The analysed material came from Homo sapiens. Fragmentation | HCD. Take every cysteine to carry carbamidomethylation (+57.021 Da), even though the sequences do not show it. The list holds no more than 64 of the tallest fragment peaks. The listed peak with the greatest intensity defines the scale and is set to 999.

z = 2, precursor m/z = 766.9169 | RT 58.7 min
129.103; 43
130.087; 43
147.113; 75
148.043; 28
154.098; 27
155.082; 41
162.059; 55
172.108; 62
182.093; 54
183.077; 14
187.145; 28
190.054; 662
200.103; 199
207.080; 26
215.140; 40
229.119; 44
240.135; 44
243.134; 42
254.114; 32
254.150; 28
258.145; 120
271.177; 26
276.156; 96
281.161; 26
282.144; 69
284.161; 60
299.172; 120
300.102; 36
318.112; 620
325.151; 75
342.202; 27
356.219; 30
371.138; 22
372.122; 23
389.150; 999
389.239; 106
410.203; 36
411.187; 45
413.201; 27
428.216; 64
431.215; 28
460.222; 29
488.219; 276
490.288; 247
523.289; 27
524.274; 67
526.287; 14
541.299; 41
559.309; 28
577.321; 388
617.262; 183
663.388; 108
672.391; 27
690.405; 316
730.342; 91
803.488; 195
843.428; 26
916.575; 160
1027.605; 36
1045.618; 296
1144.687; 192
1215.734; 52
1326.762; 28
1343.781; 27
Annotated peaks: y1 +K 147.113; y2 +E 276.156; y3 +L 389.239; y4 +T 490.288; y5 +S 577.321; y6 +L 690.405; y7 +L 803.488; y8 +L 916.575; y9 +E 1045.618; y10 +V 1144.687; y12 +QA 1343.781; y12 2+ 672.391; b1 +(+42.01)-M(+15.99) 190.054; b2 +Q 318.112; b3 +A 389.150; b4 +V 488.219; b5 +E 617.262; b6 +L 730.342; b7 +L 843.428; y1-H2O 129.103; y1-NH3 130.087; y2-H2O 258.145; y5-H2O 559.309; y9-H2O 1027.605; y12-NH3 1326.762; y12-H2O 2+ 663.388; b2-CH4SO 254.114; b2-H2O 300.102; b3-CH4SO 325.151; b3-H2O 371.138; b3-NH3 372.122; a1 162.059; a4 460.222; internal QA-CO 172.108; internal TL-CO 187.145; internal QA 200.103; internal TL 215.140; internal VE 229.119; internal EL 243.134; internal QAV 299.172; internal VEL 342.202; internal ELL 356.219; internal QAVE 428.216; internal STLE 431.215
Putative peptide: (+42.01)-M(+15.99)QAVELLLSTLEK
Confidence: near certain, 99%
PTMs: acetylation on the N-terminus and oxidation on M1
Chemical formula: C67H117N15O23S
Calculated mass: 1531.8167 Da
Error: +1.6 ppm
Source protein: Interferon-induced helicase C domain-containing protein 1 (IFIH1, Q9BYX4)
Taxon: Homo sapiens
Observed mass: 1531.819 Da
Residues whose order the peaks leave open: none